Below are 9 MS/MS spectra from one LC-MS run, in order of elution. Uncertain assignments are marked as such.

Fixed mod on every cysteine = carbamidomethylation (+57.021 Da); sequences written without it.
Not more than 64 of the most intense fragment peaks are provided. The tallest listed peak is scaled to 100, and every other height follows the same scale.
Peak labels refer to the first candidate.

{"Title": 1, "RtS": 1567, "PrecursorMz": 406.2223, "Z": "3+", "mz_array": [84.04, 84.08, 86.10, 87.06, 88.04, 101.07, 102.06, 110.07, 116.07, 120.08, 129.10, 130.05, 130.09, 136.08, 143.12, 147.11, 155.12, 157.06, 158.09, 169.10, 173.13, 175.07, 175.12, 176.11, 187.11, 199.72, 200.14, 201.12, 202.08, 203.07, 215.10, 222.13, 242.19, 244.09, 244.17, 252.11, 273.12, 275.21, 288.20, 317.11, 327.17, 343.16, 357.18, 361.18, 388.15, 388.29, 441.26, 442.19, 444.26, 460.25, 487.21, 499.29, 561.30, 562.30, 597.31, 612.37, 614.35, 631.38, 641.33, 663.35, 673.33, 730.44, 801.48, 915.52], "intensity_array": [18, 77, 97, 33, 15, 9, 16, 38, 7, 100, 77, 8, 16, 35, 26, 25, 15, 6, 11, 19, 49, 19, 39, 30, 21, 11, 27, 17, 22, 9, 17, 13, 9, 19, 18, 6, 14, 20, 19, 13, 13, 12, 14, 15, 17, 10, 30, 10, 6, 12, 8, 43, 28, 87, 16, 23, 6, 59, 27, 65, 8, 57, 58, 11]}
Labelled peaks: {"147.11": "y1 +K", "275.21": "y2 +K", "388.29": "y3 +L", "631.38": "y5 +NE", "730.44": "y6 +V", "801.48": "y7 +A", "915.52": "y8 +N", "215.10": "b2 +VD", "487.21": "b5 +SNA", "129.10": "y1-18", "130.09": "y1-17", "614.35": "y5-17", "187.11": "a2", "273.12": "int. SNA", "317.11": "int. DSN", "343.16": "int. VNE", "357.18": "int. NEL", "388.15": "int. DSNA", "84.04": "immonium E-18", "84.08": "immonium K-17", "86.10": "immonium L/I", "87.06": "immonium N", "88.04": "immonium D", "102.06": "immonium E"}
Best candidate: VDSNAVNELKK (high)
Error: -0.7 ppm

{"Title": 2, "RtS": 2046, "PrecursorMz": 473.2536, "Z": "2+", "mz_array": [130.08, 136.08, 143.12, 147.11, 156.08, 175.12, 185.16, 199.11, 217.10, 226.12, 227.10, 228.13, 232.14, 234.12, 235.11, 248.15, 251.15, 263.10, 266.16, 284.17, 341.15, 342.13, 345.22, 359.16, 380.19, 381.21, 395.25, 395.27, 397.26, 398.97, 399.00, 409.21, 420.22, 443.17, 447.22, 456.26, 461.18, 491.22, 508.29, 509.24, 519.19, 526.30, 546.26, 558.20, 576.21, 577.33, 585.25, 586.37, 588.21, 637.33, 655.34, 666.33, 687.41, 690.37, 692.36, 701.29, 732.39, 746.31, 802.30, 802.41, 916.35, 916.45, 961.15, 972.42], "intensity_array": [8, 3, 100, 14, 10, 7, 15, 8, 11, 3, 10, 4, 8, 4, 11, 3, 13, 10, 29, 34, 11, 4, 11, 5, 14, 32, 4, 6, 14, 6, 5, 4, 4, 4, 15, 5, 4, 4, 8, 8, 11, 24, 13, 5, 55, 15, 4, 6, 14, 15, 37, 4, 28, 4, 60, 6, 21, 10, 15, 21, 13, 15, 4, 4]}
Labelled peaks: {"175.12": "y1 +R", "232.14": "y2 +G", "345.22": "y3 +I", "586.37": "y5 +LQ", "687.41": "y6 +T", "456.26": "y4-17", "342.13": "b3-18"}
Best candidate: EETLQIGR (fairly high)
Error: -0.1 ppm

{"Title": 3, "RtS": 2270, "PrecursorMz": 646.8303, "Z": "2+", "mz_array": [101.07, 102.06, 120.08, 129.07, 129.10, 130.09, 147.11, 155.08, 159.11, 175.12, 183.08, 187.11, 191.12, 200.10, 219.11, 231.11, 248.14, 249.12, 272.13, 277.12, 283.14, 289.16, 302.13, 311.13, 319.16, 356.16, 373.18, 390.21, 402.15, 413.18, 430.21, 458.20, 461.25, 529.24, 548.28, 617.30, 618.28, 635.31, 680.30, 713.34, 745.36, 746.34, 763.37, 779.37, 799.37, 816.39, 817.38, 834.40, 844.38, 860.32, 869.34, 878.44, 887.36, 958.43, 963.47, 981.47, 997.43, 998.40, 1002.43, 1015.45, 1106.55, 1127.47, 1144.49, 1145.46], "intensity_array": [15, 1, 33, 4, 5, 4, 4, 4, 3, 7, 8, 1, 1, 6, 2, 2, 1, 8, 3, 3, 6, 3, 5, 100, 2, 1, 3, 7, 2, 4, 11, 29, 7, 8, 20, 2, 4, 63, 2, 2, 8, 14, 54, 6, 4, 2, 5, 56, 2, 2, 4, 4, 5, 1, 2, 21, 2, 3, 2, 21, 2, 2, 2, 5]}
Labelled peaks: {"147.11": "y1 +K", "680.30": "y6", "779.37": "y7 +V", "878.44": "y8 +V", "1106.55": "y10 +DI", "187.11": "b2 +SV", "302.13": "b3 +D", "129.10": "y1-18", "130.09": "y1-17", "159.11": "a2"}
Best candidate: SVDIVVTCTGNK (fairly high)
Error: +1.4 ppm

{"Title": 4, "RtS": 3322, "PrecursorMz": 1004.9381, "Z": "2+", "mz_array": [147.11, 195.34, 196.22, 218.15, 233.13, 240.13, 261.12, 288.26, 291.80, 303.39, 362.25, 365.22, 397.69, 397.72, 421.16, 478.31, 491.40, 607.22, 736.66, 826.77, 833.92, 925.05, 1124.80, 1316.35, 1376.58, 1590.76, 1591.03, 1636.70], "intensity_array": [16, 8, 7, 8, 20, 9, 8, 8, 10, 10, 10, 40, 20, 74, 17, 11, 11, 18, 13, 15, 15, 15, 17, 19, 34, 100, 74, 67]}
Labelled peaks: {"147.11": "y1 +K", "218.15": "y2 +A", "365.22": "y3 +F", "478.31": "y4 +L", "1376.58": "y11", "1636.70": "y13 +PY", "421.16": "int. PYC", "607.22": "int. PYCAD"}
Best candidate: DEKPYCADCYTQLFAK (fairly high)
Error: -4.5 ppm

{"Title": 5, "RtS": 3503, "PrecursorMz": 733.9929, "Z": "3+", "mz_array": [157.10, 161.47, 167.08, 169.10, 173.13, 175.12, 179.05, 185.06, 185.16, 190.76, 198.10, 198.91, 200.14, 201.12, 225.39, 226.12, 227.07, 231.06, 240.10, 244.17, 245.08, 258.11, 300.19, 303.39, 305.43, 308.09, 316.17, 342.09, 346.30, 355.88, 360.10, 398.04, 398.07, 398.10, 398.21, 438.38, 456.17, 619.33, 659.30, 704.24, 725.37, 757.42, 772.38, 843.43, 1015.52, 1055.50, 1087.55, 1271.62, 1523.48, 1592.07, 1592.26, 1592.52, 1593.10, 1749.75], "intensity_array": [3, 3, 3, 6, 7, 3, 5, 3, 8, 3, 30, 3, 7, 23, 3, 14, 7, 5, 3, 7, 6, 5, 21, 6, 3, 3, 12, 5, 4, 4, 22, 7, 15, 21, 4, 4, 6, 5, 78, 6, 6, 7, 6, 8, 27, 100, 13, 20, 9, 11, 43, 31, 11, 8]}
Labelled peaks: {"659.30": "y6", "772.38": "y7 +I", "1087.55": "y10 +PAF", "1271.62": "y12 +PS", "245.08": "b2 +[Acetyl]-SD", "360.10": "b3 +D", "704.24": "b6 +EQS", "227.07": "b2-18", "342.09": "b3-18", "316.17": "int. PAF", "456.17": "int. PNED"}
Best candidate: [Acetyl]-SDDEQSPQPSPAFIPNEDGK (fairly high)
Error: -1.6 ppm

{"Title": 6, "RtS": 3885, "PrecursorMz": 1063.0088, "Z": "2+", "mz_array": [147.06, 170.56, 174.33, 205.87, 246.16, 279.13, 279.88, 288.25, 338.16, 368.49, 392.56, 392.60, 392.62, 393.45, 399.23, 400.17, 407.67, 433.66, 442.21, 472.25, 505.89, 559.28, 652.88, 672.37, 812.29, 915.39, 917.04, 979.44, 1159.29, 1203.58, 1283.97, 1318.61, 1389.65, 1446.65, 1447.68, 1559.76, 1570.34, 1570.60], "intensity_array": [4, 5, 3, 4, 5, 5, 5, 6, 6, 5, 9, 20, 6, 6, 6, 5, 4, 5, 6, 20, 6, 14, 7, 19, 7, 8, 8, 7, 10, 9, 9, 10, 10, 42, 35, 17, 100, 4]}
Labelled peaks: {"246.16": "y2 +AR", "472.25": "y4 +PE", "559.28": "y5 +S", "672.37": "y6 +L", "1203.58": "y11", "1318.61": "y12 +D", "1389.65": "y13 +A", "1559.76": "y15 +LG"}
Best candidate: AIYSMLGADESTVDLSPEAR (fairly high)
Error: -0.7 ppm

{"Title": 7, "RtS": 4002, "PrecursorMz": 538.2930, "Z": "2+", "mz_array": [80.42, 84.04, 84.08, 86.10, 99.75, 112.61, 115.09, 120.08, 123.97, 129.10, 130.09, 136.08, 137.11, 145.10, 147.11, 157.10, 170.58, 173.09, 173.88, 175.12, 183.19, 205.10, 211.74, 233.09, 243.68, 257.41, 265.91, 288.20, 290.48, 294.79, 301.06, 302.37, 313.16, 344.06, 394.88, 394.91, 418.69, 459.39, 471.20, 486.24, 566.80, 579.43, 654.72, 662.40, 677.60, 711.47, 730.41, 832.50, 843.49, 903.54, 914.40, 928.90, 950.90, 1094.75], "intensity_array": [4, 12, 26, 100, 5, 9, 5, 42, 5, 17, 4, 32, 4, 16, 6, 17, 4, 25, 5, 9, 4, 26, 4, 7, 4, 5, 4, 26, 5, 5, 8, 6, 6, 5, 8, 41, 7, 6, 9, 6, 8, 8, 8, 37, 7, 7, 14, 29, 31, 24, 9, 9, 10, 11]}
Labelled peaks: {"175.12": "y1 +R", "288.20": "y2 +L", "730.41": "y6", "843.49": "y7 +L", "233.09": "b2 +TM", "205.10": "a2", "86.10": "immonium L/I"}
Best candidate: TMLDLVDLR (fairly high)
Error: -2.7 ppm

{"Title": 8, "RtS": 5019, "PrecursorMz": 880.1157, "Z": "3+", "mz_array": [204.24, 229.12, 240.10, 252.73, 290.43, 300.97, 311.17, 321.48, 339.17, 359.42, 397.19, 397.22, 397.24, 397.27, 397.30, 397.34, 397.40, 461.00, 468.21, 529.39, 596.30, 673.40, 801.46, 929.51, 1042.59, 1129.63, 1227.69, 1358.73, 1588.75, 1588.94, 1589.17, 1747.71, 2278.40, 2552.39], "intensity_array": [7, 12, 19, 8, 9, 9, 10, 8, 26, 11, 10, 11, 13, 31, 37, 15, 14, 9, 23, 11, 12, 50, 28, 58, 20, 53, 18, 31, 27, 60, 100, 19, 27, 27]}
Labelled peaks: {"673.40": "y6", "801.46": "y7 +Q", "929.51": "y8 +Q", "1042.59": "y9 +L", "1129.63": "y10 +S", "1358.73": "y12 +TQ", "240.10": "b2 +[Gln->pyro-Glu]-QQ", "339.17": "b3 +V", "468.21": "b4 +E", "311.17": "a3"}
Best candidate: [Gln->pyro-Glu]-QQVEEAQEELLTQSLQQGQSLIR (fairly high)
Error: +0.3 ppm

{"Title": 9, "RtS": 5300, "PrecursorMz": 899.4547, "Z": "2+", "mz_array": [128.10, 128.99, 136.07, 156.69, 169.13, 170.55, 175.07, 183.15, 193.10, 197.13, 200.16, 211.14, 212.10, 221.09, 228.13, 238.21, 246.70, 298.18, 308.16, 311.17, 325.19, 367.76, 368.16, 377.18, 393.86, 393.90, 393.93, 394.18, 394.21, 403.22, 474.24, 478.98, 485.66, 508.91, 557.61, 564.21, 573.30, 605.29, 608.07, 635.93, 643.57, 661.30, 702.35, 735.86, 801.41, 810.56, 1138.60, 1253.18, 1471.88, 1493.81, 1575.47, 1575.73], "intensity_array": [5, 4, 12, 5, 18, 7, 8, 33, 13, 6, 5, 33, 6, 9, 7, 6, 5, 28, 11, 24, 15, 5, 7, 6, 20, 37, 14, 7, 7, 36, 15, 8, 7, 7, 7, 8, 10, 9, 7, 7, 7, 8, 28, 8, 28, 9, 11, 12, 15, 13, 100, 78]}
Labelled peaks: {"403.22": "y4", "221.09": "b2 +GY", "368.16": "b3 +F", "175.07": "y2-18", "661.30": "b6-17", "193.10": "a2", "136.07": "immonium Y"}
Best candidate: GYFPVNYVEVINPLSS (low)

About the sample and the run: Species sampled: Schistosoma mansoni. Proteins were subjected to digestion with trypsin. Acquisition instrument: Q Exactive HF.